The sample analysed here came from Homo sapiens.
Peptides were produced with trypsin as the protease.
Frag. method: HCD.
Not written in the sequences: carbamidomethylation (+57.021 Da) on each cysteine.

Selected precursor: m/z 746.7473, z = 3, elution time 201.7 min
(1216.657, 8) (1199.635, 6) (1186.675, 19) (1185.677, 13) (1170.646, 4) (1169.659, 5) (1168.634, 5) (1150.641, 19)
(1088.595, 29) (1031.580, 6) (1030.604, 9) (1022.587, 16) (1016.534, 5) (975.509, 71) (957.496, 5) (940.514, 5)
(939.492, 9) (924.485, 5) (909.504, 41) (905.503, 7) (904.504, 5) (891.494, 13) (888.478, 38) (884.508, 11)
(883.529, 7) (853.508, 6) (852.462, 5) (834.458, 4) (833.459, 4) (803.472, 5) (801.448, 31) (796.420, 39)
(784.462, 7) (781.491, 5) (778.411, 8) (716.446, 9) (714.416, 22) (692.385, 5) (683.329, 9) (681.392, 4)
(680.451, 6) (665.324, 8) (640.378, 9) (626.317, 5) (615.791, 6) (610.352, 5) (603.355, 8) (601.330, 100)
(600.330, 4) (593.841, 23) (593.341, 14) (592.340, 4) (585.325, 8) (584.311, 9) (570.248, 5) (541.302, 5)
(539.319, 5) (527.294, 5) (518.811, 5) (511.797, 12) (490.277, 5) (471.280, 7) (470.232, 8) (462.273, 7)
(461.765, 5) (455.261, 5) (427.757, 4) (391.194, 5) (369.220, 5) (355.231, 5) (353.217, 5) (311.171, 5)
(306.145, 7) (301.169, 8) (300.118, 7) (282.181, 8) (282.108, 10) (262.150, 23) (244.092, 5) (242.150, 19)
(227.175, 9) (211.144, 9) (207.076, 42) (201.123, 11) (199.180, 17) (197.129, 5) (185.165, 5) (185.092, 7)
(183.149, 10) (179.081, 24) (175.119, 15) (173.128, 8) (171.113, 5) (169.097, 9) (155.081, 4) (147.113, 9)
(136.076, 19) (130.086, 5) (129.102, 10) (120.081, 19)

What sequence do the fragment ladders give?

With a charge of 3+, the precursor at m/z 746.7473 amounts to 2237.220 Da as a neutral molecule.

y ladder, starting at 19.018 for water plus a proton, read from the C-terminus:
y1 175.119: +156.101 = R
y2 262.150: +87.031 = S
y3 391.194: +129.044 = maybe E
y5 601.330: +210.136 = a mass that would fit L/I + P
y6 714.416: +113.086 = L/I
y7 801.448: +87.032 = S
y8 888.478: +87.030 = S
y9 975.509: +87.031 = S
y10 1088.595: +113.086 = L/I
y11 1216.657: +128.062 = Q
From the last y ion up to MH+: 1021.57 = a gap, left open

The b series is read from the N-terminus and starts from a proton (1.007):
b2 227.175: +226.168 = maybe L/I + L/I
b? 539.319: +312.144 = a gap, left open
b? 610.352: +71.033 = A
b? 681.392: +71.040 = A
b? 796.420: +115.028 = D
b? 909.504: +113.084 = L/I
b? 1022.587: +113.083 = L/I
b? 1150.641: +128.054 = Q

Putting the steps together: [226.168][312.144]AADLLQLSSSL[210.136][129.044]SR. This is not a full sequence. L stands for leucine or isoleucine, which have the same mass.

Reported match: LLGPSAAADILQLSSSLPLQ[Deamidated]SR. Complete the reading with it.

226.168 = LL (calculated 226.168)
312.144 = GPSA (calculated 312.143)
210.136 = PL (calculated 210.137)
129.044 = Q[Deamidated] (calculated 129.043)
Total: 2237.227 Da calculated, 2237.220 Da from the precursor.

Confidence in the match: 0.99
Peak assignments:
  601.33 y5+
  975.51 y9+
  909.50 b10+
  796.42 b9+
  888.48 y8+
  801.45 y7+
  1088.60 y10+
  262.15 y2+
  714.42 y6+
  1150.64 b12+
  242.15 internal LQ
  199.18 a2+
  1022.59 b11+
  175.12 y1+
  891.49 b10-H2O+
  201.12 internal LS
  183.15 internal LP-CO
  227.18 b2+
  211.14 internal LP
  1216.66 y11+
  778.41 b9-H2O+
  173.13 internal LS-CO
  301.17 y5++
  185.09 internal PS
  1199.64 y11-NH3+
  957.50 y9-H2O+
  171.11 internal LG
  610.35 b7+
  391.19 y3+
  355.23 internal ILQ
  539.32 b6+
  681.39 b8+
  155.08 internal GP
  592.34 b7-H2O+